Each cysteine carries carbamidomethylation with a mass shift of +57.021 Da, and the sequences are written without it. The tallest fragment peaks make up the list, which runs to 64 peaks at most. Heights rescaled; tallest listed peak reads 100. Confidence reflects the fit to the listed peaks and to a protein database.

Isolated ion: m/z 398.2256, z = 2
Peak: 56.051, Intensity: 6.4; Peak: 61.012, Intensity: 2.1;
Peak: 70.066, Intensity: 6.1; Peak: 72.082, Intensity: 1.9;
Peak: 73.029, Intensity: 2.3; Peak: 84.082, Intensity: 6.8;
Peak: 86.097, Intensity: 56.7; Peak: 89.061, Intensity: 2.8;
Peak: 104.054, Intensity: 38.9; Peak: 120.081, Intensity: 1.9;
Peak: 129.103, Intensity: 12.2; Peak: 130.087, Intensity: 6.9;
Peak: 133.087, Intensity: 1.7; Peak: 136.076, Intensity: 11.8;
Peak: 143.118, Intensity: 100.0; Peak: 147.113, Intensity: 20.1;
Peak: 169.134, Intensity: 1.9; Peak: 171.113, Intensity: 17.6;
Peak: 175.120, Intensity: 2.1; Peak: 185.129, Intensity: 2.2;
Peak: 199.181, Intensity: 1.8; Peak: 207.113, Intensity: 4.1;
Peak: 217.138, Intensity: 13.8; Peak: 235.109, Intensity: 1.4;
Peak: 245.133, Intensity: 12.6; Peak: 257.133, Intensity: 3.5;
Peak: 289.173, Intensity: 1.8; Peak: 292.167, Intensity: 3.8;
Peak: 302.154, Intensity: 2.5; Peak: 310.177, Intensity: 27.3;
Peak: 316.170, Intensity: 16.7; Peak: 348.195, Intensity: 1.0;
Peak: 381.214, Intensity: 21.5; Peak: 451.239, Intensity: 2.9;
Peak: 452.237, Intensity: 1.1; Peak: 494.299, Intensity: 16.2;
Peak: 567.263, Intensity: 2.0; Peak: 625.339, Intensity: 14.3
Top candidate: GLMLAYK
Match confidence: high
Close rivals: none
Modified residues: none
Mass error: +0.8 ppm
Bonds covered: 5 of 6
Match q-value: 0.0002
From protein: Transcription initiation factor IIB (FUG_LOCUS145449, A0A2H3G4R2)
Protein positions: 120-126
Stretches of unproven order: G1-L2
Explained peaks:
| m/z | ion |
|---|---|
| 147.113 | y1 |
| 310.177 | y2 |
| 381.214 | y3 |
| 494.299 | y4 |
| 625.339 | y5 |
| 171.113 | b2 |
| 302.154 | b3 |
| 129.103 | y1-18 |
| 130.087 | y1-17 |
| 292.167 | y2-18 |
| 143.118 | a2 |
| 185.129 | internal LA |
| 207.113 | internal AY-28 |
| 217.138 | internal LM-28 |
| 235.109 | internal AY |
| 245.133 | internal LM |
| 316.170 | internal MLA |
| 348.195 | internal LAY |
| 84.082 | imm. K-17 |
| 86.097 | imm. L/I |
| 104.054 | imm. M |
| 136.076 | imm. Y |

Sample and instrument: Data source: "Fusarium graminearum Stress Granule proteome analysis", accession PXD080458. Material from Fusarium graminearum was analysed. The study characterises heat shock-induced stress granule-like structures in the wheat pathogen Fusarium graminearum, using purification followed by RNA-seq and proteomics. Proteins in the stress granule-enriched fraction were compared with whole-cell lysate under heat shock to find putative stress granule components, such as the mRNA export factor FgYra1. Stress granule-enriched fraction separated by SDS-PAGE; bands excised and trypsin digested; EASY-nLC-1000 with PepMap C18, 90 min gradient; Q Exactive, positive mode, data-dependent top-10 HCD. Recorded for this sample: extract: stress granule-enriched fraction. The digesting enzyme was trypsin. The instrument used was Q Exactive.